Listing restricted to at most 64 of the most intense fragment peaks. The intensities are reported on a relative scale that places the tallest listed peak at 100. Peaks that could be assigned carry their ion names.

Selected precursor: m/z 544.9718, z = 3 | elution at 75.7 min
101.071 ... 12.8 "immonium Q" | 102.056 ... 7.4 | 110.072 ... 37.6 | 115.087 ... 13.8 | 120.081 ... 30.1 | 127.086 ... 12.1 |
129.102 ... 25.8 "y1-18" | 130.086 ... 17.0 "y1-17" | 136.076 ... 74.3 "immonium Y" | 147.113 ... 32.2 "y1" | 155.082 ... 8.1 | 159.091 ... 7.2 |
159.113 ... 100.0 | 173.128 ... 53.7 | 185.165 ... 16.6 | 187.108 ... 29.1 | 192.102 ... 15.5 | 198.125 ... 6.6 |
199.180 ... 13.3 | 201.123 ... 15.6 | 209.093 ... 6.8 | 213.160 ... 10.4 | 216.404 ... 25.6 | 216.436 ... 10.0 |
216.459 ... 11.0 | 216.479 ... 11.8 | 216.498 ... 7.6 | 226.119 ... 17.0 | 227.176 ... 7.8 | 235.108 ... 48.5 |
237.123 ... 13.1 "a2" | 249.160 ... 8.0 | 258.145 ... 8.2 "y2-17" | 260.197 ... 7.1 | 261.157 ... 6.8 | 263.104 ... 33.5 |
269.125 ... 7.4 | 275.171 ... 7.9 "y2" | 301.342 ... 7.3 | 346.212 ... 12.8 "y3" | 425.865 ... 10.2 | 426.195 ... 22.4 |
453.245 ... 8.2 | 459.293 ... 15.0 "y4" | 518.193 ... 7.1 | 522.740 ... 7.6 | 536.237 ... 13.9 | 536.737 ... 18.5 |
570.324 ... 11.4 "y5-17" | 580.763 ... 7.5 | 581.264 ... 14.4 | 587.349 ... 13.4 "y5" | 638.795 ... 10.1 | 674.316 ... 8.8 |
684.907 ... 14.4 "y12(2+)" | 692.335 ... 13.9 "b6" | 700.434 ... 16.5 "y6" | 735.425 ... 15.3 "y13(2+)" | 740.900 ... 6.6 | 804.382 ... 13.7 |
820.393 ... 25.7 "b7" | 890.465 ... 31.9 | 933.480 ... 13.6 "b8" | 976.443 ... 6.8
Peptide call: YTGRVDQLLQLAQK
Estimated confidence: confident
PTMs: none; Elemental formula: C72H121N21O22; Mass error: -3.6 ppm; Intensity explained: 31%; Protein: ATP-binding cassette sub-family B member 10, mitochondrial (Abcb10, Q9JI39); Species: Mus musculus; Precursor neutral mass: 1631.894 Da

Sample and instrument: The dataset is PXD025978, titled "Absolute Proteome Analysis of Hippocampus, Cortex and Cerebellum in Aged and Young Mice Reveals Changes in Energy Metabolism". The sample was obtained from Mus musculus. Recorded for this sample: strain: C57BL/10J; extract: SDS lysate, MED FASP LysC and trypsin digest. Proteins were digested with trypsin. Instrument used: Q Exactive HF. Fragmentation used: HCD.